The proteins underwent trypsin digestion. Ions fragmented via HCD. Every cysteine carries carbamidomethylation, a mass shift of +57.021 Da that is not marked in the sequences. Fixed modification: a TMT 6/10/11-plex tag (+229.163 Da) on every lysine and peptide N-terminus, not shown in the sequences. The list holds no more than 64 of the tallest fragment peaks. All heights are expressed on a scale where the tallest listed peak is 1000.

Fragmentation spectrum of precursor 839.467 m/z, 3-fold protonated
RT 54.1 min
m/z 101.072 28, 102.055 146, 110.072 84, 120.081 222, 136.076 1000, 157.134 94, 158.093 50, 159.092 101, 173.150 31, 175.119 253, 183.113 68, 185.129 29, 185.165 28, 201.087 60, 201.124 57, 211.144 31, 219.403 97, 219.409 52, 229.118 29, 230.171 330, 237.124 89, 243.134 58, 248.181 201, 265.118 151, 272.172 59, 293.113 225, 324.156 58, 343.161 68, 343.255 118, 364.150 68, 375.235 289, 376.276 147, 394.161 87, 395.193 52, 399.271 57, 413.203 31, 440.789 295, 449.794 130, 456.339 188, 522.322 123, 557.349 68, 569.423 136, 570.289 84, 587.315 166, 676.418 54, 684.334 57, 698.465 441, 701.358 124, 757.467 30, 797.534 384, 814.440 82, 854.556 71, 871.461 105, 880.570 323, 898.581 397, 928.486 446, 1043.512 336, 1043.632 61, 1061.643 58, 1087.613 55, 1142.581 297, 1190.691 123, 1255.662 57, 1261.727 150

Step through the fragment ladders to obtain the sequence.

Precursor m/z 839.467, charge 3+, neutral mass 2515.379 Da.

y series, C-terminal residue first, counted from water plus a proton (19.018):
y1 175.119: +156.101 = R
y3 375.235: +200.116 = a gap (could be L/I + S, or T + V, in either order)
y5 587.315: +212.080 = a gap (could be D + P, in either order)
y6 701.358: +114.043 = N
y7 814.440: +113.082 = L/I
y8 871.461: +57.021 = G
y9 928.486: +57.025 = G
y10 1043.512: +115.026 = D
y11 1142.581: +99.069 = V
y12 1255.662: +113.081 = L/I
Mass difference, last y ion to MH+: 1260.72 = an unread stretch

With a proton (1.007) as the starting point, the b ladder from the N-terminus reads:
b1 343.255: +342.248 = L/I with the terminal +229.16
b2 456.339: +113.084 = L/I
b3 569.423: +113.084 = L/I
b4 698.465: +129.042 = E
b5 797.534: +99.069 = V
b6 898.581: +101.047 = T
b7 1061.643: +163.062 = Y
b8 1190.691: +129.048 = E
b9 1261.727: +71.036 = A

Combined: LLLEVTYEALVDGGLN{212.080}{200.116}R. These steps give only the mass of each gap. I and L are not distinguished.

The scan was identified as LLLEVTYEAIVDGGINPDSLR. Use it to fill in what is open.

Gap 212.080 -> PD (212.080)
Gap 200.116 -> SL (200.116)
Whole peptide: calculated 2515.374 Da, measured 2515.379.

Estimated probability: 0.99
Peak identities:
imm E: 102.055
imm Y: 136.076
internal AI-CO: 157.134
y1-NH3: 158.093
y1: 175.119
internal VT-H2O: 183.113
internal AI: 185.129
internal EA: 201.087
internal VT: 201.124
internal EV: 229.118
tag ion: 230.171
y4-NH3(2+): 237.124
internal LE: 243.134
internal TY: 265.118
internal YE: 293.113
internal DGGI: 343.161
b1: 343.255
internal YEA: 364.150
y3: 375.235
internal TYE: 394.161
internal PDSL: 413.203
b2: 456.339
b3: 569.423
y5-NH3: 570.289
y5: 587.315
y6-NH3: 684.334
b4: 698.465
y6: 701.358
b5: 797.534
y7: 814.440
y8: 871.461
b6-H2O: 880.570
b6: 898.581
y9: 928.486
y10: 1043.512
b7-H2O: 1043.632
b7: 1061.643
y11: 1142.581
b8: 1190.691
y12: 1255.662
b9: 1261.727